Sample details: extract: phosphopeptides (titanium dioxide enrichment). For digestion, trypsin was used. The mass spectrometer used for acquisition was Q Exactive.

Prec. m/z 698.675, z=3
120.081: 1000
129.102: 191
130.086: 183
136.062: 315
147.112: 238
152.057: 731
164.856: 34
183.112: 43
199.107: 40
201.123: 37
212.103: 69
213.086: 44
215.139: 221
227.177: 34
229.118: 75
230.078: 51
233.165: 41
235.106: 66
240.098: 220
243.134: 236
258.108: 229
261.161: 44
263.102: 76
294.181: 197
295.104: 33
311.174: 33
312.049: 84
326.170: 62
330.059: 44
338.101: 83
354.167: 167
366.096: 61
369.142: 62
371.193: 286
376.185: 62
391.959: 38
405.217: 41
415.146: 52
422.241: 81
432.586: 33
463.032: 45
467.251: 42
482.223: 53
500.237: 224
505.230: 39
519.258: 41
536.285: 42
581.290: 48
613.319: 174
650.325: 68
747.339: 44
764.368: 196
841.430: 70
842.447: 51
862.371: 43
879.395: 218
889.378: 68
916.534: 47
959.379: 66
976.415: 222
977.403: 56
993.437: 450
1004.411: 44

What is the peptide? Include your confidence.
LEQEILDFINDNNNQFK - almost certain

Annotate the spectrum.
m/z 147.112: y1
m/z 294.181: y2
m/z 422.241: y3
m/z 536.285: y4
m/z 650.325: y5
m/z 764.368: y6
m/z 879.395: y7
m/z 993.437: y8
m/z 243.134: b2
m/z 371.193: b3
m/z 500.237: b4
m/z 613.319: b5
m/z 841.430: b7
m/z 129.102: y1-H2O
m/z 130.086: y1-NH3
m/z 405.217: y3-NH3
m/z 519.258: y4-NH3
m/z 747.339: y6-NH3
m/z 862.371: y7-NH3
m/z 976.415: y8-NH3
m/z 354.167: b3-NH3
m/z 482.223: b4-H2O
m/z 215.139: a2
m/z 201.123: LD-CO internal
m/z 227.177: IL internal
m/z 229.118: LD internal
m/z 230.078: ND internal
m/z 233.165: FI-CO internal
m/z 235.106: DF-CO internal
m/z 240.098: EQ-H2O internal
m/z 258.108: EQ internal
m/z 261.161: FI internal
m/z 263.102: DF internal
m/z 376.185: LDF internal
m/z 120.081: F immonium